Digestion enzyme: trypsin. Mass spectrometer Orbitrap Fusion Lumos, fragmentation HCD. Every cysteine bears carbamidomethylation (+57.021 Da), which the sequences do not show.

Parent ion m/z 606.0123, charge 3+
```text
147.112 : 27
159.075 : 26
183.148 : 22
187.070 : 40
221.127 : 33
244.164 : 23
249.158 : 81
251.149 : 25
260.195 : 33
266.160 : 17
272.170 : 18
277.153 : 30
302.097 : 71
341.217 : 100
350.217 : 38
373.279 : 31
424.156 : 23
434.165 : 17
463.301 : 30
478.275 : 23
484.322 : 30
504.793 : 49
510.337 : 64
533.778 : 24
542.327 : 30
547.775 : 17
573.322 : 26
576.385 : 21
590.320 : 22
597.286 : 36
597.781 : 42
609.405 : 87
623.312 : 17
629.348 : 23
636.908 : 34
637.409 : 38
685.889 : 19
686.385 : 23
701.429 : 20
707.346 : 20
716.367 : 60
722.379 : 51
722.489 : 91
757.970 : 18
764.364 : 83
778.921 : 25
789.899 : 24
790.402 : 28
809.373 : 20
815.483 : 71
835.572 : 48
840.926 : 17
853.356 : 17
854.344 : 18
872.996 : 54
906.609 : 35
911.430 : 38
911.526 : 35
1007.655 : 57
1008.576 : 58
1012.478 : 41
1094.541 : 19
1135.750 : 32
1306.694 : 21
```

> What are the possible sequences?
ADDLEHKTALLVHLLK, probability 0.99

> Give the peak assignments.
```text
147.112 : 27 y(1)+
159.075 : 26 a(2)+
183.148 : 22 unassigned
187.070 : 40 b(2)+
221.127 : 33 unassigned
244.164 : 23 unassigned
249.158 : 81 unassigned
251.149 : 25 int(HL)
260.195 : 33 y(2)+
266.160 : 17 int(HK)
272.170 : 18 unassigned
277.153 : 30 unassigned
302.097 : 71 b(3)+
341.217 : 100 unassigned
350.217 : 38 int(LVH)
373.279 : 31 y(3)+
424.156 : 23 unassigned
434.165 : 17 unassigned
463.301 : 30 int(LLVH)
478.275 : 23 unassigned
484.322 : 30 unassigned
504.793 : 49 unassigned
510.337 : 64 y(4)+
533.778 : 24 unassigned
542.327 : 30 unassigned
547.775 : 17 b(10)++
573.322 : 26 unassigned
576.385 : 21 unassigned
590.320 : 22 unassigned
597.286 : 36 unassigned
597.781 : 42 unassigned
609.405 : 87 y(5)+
623.312 : 17 unassigned
629.348 : 23 unassigned
636.908 : 34 y(11)++
637.409 : 38 y(11)++ M+1
685.889 : 19 unassigned
686.385 : 23 unassigned
701.429 : 20 y(12)++
707.346 : 20 unassigned
716.367 : 60 unassigned
722.379 : 51 b(13)++
722.489 : 91 y(6)+
757.970 : 18 y(13)++
764.364 : 83 unassigned
778.921 : 25 b(14)++
789.899 : 24 unassigned
790.402 : 28 unassigned
809.373 : 20 b(7)+
815.483 : 71 y(14)++
835.572 : 48 y(7)+
840.926 : 17 unassigned
853.356 : 17 unassigned
854.344 : 18 unassigned
872.996 : 54 y(15)++
906.609 : 35 y(8)+
911.430 : 38 unassigned
911.526 : 35 unassigned
1007.655 : 57 y(9)+
1008.576 : 58 unassigned
1012.478 : 41 unassigned
1094.541 : 19 b(10)+
1135.750 : 32 y(10)+
1306.694 : 21 b(12)+
```